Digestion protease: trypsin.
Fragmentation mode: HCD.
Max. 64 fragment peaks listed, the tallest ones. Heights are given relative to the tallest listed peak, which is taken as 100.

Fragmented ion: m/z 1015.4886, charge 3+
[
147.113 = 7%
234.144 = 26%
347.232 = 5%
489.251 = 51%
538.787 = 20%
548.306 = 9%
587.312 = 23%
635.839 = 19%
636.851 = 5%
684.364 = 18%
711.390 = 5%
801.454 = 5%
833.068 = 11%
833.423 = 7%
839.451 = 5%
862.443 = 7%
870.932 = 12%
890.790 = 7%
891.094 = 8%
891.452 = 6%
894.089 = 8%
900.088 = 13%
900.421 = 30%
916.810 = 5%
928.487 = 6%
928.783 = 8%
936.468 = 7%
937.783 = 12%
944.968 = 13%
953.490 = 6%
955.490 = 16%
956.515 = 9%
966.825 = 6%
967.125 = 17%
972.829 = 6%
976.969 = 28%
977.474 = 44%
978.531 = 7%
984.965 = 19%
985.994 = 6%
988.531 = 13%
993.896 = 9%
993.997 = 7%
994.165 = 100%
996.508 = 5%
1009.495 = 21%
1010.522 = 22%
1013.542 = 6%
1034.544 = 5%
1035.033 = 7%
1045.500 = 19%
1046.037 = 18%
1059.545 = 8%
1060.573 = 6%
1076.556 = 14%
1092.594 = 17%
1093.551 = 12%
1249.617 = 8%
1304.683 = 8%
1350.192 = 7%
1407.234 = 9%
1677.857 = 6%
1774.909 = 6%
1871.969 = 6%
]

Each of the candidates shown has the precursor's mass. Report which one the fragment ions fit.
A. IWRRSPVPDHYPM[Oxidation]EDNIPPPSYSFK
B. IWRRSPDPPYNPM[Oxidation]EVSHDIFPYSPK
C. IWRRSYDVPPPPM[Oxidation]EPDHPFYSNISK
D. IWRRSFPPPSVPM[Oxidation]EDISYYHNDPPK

C
Counting the matched b and y ions gives 1 for A, 1 for B, 15 for C and 1 for D.

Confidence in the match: high, 99%
Ion assignments: y1 147.11, y2 234.14, y3 347.23, b7^2 489.25, b8^2 538.79, y5 548.31, b9^2 587.31, b10^2 635.84, b11^2 684.36, b14^2 870.93, y8 955.49, b16^2 976.97, b16^2 M+1 977.47, y17^2 984.97, p-64^3 994.17, p-18^3 1009.50, b17^2 1045.50, b8-17 1059.55, b8 1076.56